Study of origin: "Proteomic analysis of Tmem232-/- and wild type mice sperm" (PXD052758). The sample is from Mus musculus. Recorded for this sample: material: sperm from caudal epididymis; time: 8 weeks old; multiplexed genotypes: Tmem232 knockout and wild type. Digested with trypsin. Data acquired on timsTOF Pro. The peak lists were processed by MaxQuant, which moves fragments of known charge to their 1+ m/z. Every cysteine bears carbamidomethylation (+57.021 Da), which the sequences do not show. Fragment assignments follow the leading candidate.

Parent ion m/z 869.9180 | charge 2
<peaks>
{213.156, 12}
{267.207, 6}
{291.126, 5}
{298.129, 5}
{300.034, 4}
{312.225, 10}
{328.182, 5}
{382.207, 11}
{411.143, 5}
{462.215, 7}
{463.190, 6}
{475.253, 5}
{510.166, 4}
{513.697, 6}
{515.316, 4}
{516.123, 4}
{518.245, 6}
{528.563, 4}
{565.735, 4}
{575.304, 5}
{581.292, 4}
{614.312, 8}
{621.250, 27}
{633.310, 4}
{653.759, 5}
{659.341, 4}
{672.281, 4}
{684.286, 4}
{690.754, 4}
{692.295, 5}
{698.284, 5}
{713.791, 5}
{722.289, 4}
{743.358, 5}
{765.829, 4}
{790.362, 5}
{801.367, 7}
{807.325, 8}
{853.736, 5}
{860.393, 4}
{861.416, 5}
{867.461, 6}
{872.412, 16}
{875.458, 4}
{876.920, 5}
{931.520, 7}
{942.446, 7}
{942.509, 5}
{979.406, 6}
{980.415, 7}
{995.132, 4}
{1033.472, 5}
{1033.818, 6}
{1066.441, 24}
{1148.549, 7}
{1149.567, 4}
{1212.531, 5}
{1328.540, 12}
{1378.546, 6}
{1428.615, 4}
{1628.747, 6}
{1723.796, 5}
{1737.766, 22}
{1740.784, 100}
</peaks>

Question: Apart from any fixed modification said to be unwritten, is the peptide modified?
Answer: No, nothing to report.

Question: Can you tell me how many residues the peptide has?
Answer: 15 residues long.

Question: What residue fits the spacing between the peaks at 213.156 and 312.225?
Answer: The interval measures 99.069 and matches valine (V), residue mass 99.068.

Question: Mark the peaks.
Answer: 621.250 y5, 807.325 y6, 979.406 y8, 1066.441 y9, 1328.540 y11, 213.156 b2, 312.225 b3, 861.416 p-NH3++, 980.415 y8 isotope

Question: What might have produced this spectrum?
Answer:
1) LVVVDFSATWCGPCK | 0.99